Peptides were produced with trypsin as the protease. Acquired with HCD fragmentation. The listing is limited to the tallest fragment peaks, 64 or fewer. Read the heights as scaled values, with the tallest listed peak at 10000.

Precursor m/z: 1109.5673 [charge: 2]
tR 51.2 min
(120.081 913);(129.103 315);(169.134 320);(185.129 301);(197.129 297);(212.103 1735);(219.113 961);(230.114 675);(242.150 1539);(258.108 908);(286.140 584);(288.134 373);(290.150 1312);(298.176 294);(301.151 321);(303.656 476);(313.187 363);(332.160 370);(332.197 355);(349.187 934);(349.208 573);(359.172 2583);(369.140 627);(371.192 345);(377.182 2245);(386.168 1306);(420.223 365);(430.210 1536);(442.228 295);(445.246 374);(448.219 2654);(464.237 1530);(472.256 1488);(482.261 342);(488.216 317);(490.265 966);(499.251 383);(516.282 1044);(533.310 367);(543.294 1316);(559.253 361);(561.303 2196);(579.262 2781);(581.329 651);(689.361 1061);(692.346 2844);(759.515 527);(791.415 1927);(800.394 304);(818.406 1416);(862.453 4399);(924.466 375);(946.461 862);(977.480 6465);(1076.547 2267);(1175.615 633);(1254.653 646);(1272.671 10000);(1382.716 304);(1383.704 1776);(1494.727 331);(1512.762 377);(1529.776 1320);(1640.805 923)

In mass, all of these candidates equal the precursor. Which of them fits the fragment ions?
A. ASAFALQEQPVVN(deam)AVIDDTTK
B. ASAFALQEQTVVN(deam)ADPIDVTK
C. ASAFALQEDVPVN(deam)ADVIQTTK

A - ASAFALQEQPVVN(deam)AVIDDTTK.

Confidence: confident
Fragment ions: 349.208 [y3] | 464.237 [y4] | 579.262 [y5] | 692.346 [y6] | 791.415 [y7] | 862.453 [y8] | 977.480 [y9] | 1076.547 [y10] | 1175.615 [y11] | 1272.671 [y12] | 1529.776 [y14] | 230.114 [b3] | 377.182 [b4] | 448.219 [b5] | 561.303 [b6] | 689.361 [b7] | 818.406 [b8] | 946.461 [b9] | 129.103 [y1-H2O] | 1254.653 [y12-H2O] | 1382.716 [y13-H2O] | 1383.704 [y13-NH3] | 1640.805 [y15-NH3] | 212.103 [b3-H2O] | 359.172 [b4-H2O] | 430.210 [b5-H2O] | 543.294 [b6-H2O] | 800.394 [b8-H2O] | 349.187 [a4] | 420.223 [a5] | 533.310 [a6] | 169.134 [int. PV-CO] | 185.129 [int. AL] | 197.129 [int. PV] | 219.113 [int. AF] | 242.150 [int. LQ] | 258.108 [int. QE] | 286.140 [int. VN(deam)A] | 290.150 [int. AFA] | 313.187 [int. ALQ] | 332.197 [int. FAL] | 371.192 [int. LQE] | 386.168 [int. QEQ] | 442.228 [int. ALQE] | 482.261 [int. PVVN(deam)A] | 499.251 [int. LQEQ] | 581.329 [int. PVVN(deam)AV] | 120.081 [F immonium]